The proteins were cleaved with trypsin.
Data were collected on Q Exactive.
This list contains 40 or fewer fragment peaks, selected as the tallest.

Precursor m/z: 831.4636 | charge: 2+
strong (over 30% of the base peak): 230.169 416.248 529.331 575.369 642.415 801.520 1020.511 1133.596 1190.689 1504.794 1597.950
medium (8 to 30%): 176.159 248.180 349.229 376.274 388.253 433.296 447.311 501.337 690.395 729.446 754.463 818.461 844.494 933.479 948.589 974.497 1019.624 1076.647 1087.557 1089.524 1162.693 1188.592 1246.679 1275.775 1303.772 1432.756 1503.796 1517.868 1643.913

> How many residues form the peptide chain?
Residues: 12.

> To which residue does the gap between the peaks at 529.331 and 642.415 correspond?
That is a gap of 113.084, so it matches leucine or isoleucine (L/I) (residue mass 113.084).

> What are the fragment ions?
tag ion = 230.169; y(1)+ = 376.274; a(1)+ = 388.253; b(1)+ = 416.248; y(2)+ = 447.311; a(2)+ = 501.337; b(2)+ = 529.331; y(4)+ = 575.369; b(3)+ = 642.415; y(5)+ = 690.395; b(4)+ = 729.446; y(8)+ = 933.479; y(9)+ = 1020.511; b(8)+ = 1087.557; y(10)+ = 1133.596; y(11)+ = 1246.679

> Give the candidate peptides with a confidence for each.
[TMT6plex]-WIISGGEDGAAK[TMT6plex] (very high, 99%)

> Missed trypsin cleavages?
There are none.

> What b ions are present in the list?
b1, b2, b3, b4 and b8.

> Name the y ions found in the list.
y1, y2, y4, y5, y8, y9, y10 and y11.

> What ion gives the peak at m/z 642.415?
m/z 642.415 = b(3)+; the first 3 residues (WII), charge 1+.